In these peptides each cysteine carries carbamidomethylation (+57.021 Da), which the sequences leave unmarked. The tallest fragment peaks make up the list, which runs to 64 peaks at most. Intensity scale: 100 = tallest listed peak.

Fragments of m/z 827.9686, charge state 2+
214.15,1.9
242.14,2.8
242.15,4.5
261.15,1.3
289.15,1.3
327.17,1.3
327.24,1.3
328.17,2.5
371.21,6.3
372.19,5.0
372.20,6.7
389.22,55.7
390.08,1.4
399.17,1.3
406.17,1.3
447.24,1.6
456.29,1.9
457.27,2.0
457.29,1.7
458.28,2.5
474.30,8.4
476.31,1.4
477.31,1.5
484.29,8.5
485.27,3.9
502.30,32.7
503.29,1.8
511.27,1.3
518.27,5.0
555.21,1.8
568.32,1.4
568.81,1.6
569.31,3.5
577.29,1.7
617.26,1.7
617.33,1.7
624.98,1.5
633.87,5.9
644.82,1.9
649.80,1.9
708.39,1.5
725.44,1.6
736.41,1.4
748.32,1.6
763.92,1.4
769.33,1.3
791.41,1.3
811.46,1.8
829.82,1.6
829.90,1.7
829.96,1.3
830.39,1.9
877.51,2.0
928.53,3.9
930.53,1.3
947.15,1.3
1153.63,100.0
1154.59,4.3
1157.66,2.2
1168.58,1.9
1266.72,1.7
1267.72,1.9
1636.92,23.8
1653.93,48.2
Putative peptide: QIFIPQTPLVGSAQR, 90%
Modified residues: none
Formula: C75H123N21O21
Theoretical neutral mass: 1653.9202 Da
Matched intensity: 60%
Measured neutral mass: 1653.923 Da
Residues whose order the peaks leave open: Q1-I2, P5-Q6, T7-L9, G11-R15
Fragment ions:
  1153.63 y11
  389.22 b3
  502.30 b4
  484.29 b4-H2O
  371.21 b3-H2O
  633.87 y12++
  372.19 b3-NH3
  518.27 y5
  242.15 b2
  485.27 b4-NH3
  928.53 y9
  1267.72 y12 isotope
  214.15 a2
  617.33 y6
  1266.72 y12
  568.81 y11-NH3++
  568.32 y11-H2O++
  327.17 int(PQT)

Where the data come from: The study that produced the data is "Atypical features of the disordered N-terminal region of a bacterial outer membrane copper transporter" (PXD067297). The sample material stems from Caulobacter vibrioides NA1000. The proteins were cleaved with trypsin. The spectra were recorded on timsTOF Pro.